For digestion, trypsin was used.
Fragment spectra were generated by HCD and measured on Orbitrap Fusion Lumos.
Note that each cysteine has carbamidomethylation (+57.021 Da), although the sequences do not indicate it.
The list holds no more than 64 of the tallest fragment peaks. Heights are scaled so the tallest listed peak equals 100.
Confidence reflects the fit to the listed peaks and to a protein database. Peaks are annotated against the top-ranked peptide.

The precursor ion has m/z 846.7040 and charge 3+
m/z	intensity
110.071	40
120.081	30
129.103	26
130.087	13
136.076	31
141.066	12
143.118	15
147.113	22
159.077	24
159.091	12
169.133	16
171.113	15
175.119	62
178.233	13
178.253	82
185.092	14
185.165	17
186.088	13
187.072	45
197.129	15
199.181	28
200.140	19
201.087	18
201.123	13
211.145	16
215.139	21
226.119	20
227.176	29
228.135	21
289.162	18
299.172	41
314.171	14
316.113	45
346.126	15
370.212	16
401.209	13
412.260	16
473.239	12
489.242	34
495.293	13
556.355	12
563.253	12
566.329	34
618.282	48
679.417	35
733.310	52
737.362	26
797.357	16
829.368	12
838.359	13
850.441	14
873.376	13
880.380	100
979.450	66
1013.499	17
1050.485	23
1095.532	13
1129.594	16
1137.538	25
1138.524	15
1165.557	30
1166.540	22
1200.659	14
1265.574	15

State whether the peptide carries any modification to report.
None.

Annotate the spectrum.
175.119 y1 +R, 289.162 y2 +N, 489.242 y4 +AE, 618.282 y5 +E, 733.310 y6 +D, 880.380 y7 +F, 979.450 y8 +V, 1050.485 y9 +A, 1265.574 y11 +QS, 187.072 b2 +GE, 316.113 b3 +E, 873.376 b8, 159.077 a2, 346.126 int(TDE), 120.081 imm F

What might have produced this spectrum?
GEEITDEVMDGPQSAVFDEAENR, almost certain

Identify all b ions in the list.
b2, b3 and b8.

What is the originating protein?
Ornithine carbamoyltransferase (Moth_2286, Q2RG66), residues 279 to 301.

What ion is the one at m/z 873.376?
The peak at m/z 873.376 is b8: the first 8 residues (GEEITDEV), charge 1+.